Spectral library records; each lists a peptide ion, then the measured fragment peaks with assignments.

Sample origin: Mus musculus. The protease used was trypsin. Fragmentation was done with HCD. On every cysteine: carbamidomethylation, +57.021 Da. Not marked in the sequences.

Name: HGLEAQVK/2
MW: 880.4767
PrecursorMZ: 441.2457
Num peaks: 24
120.080 8
123.317 11
129.102 44 y1-H2O
129.110 6
130.086 22 y1-NH3
137.389 9
147.112 27 y1
153.947 9
173.439 100
195.087 20 b2
200.103 13 int(AQ)
246.179 16 y2
290.161 12 b3-H2O
338.681 12
424.176 33
437.212 19 b4
444.257 14
508.252 38 b5
525.281 30
541.315 16
636.316 53 b6
673.565 14
744.426 22 y7
778.645 12
ID confidence: firm, 99%

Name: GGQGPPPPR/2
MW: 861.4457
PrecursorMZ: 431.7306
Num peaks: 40
127.086 9 int(GP-CO)
129.102 32
130.087 7
132.076 12
147.113 12
155.082 7 int(GP)
158.092 6 y1-NH3
168.077 7
173.428 10
173.447 17
175.119 26 y1
184.073 6
185.055 8
186.087 8 int(GQ)
202.082 7
225.098 6 b3-H2O
226.118 14
233.643 13 y4^2
243.108 8 b3
244.128 9
255.109 8
261.157 21
266.114 11
272.171 9 y2
282.169 20 y5^2
300.129 8 b4
325.067 11
352.199 13 y3-NH3
369.224 43 y3
374.240 9
397.182 6 b5
414.208 7
449.253 7 y4-NH3
466.278 72 y4
485.271 13
503.282 10
546.303 7 y5-NH3
563.332 88 y5
620.353 100 y6
632.331 6
ID confidence: firm, 99%

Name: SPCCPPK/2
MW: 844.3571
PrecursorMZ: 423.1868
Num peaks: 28
129.102 41 y1-H2O
129.192 10
130.086 12 y1-NH3
131.532 9
147.113 26 y1
147.842 10
157.097 30 a2
170.753 10
172.549 13
173.439 68
232.141 24
244.166 31 y2
257.281 11
265.282 13
313.456 11
341.220 100 y3
379.670 40 y6^2
416.228 20
418.124 27 int(PCC)
437.780 13
501.250 23 y4
533.234 37
604.271 56
615.903 12
618.285 20
661.281 57 y5
703.332 15
704.157 12
ID confidence: firm, 99%

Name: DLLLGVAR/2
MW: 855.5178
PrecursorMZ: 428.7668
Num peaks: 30
129.103 3
132.586 2
137.122 3
141.541 3
141.783 3
149.045 3
150.066 2
158.092 4 y1-NH3
172.108 8
173.437 47
175.119 18 y1
183.113 5
199.180 8
201.123 100 a2
229.117 31 b2
246.156 3 y2
270.183 6 int(LGV)
272.174 4
284.198 6 int(LLG)
293.102 3
341.017 6
341.221 3 int(LGVA)
342.203 6 b3
345.224 4 y3
359.031 12
385.223 6 y4-NH3
402.246 60 y4
498.311 6
515.331 79 y5
628.416 52 y6
ID confidence: firm, 99%

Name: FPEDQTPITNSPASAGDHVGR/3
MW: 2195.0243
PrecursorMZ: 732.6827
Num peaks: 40
141.103 6 int(PA-CO)
169.097 6 int(PA)
173.428 18
173.447 24
216.098 11 int(TN)
217.133 8 a2
227.104 7 int(PE)
294.182 7
342.130 10 int(PED)
385.090 31
387.088 8
399.694 11 y8^2
468.269 41 y4
470.188 7 int(PEDQ)
483.742 31 y10^2
489.195 7 b4
515.252 7
527.266 11 y11^2
553.229 9
571.232 6
640.320 40 y6
690.312 10 a6
700.298 14 b6-H2O
701.279 8 b6-NH3
704.335 6
711.355 27 y7
718.305 44 b6
739.872 13 y15^2
781.365 8 y8-NH3
798.386 53 y8
869.426 41 y9
900.443 7 a8
928.443 20 b8
949.456 6 y10-NH3
966.478 100 y10
1011.475 13 b20^2
1012.495 7
1053.507 17 y11
1167.556 11 y12
1268.598 15 y13
ID confidence: firm, 98%